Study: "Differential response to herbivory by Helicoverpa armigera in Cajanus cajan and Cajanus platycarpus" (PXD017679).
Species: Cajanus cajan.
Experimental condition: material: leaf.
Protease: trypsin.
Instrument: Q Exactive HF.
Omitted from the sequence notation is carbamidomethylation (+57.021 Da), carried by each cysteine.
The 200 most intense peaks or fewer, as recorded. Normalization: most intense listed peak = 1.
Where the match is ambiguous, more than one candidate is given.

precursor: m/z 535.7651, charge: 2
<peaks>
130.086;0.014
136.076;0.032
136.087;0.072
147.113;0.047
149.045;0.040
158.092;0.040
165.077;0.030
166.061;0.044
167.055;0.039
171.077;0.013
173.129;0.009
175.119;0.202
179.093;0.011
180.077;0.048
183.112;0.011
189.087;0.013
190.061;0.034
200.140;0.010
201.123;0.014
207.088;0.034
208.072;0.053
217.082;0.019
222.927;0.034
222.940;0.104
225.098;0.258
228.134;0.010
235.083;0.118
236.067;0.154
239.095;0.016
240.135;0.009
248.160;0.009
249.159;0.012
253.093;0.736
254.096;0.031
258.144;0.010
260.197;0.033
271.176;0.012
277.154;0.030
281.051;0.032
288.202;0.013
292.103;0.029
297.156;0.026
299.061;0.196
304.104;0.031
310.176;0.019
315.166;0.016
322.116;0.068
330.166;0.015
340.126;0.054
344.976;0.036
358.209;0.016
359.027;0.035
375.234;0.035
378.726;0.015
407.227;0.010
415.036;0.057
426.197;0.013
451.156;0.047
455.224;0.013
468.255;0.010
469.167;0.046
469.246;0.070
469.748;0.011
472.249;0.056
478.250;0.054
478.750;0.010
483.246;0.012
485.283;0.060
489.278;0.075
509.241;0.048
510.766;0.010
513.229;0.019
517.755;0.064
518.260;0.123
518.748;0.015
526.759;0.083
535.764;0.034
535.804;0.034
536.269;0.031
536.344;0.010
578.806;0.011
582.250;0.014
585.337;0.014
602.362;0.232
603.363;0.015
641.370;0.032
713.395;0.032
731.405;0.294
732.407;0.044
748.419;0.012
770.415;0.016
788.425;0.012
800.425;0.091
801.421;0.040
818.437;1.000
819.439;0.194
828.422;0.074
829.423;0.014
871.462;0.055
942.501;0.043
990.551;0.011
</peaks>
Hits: {"DHSEINSIR": "very high"}
Mods: none | Formula: C43H71N15O17 | Error: +0.4 ppm | Matched intensity: 66% | Precursor neutral mass: 1069.516 Da
Fragment assignments: 158.092 = y1-17 | 173.129 = SI-28 internal | 175.119 = y1 | 183.112 = SI-18 internal | 189.087 = SE-28 internal | 200.140 = IN-28 internal | 201.123 = SI internal | 217.082 = SE internal | 225.098 = a2 | 228.134 = IN internal | 235.083 = b2-18 | 253.093 = b2 | 254.096 = b2 isotope | 271.176 = y2-17 | 288.202 = y2 | 297.156 = INS-18 internal | 315.166 = INS internal | 322.116 = b3-18 | 330.166 = SEI internal | 340.126 = b3 | 358.209 = y3-17 | 375.234 = y3 | 451.156 = b4-18 | 469.167 = b4 | 469.246 = y8-18^2 | 469.748 = y8-18^2 isotope | 472.249 = y4-17 | 478.250 = y8^2 | 478.750 = y8^2 isotope | 489.278 = y4 | 526.759 = parent-18^2 | 535.764 = parent^2 | 536.269 = parent^2 isotope | 582.250 = b5 | 585.337 = y5-17 | 602.362 = y5 | 603.363 = y5 isotope | 713.395 = y6-18 | 731.405 = y6 | 732.407 = y6 isotope | 800.425 = y7-18 | 818.437 = y7 | 819.439 = y7 isotope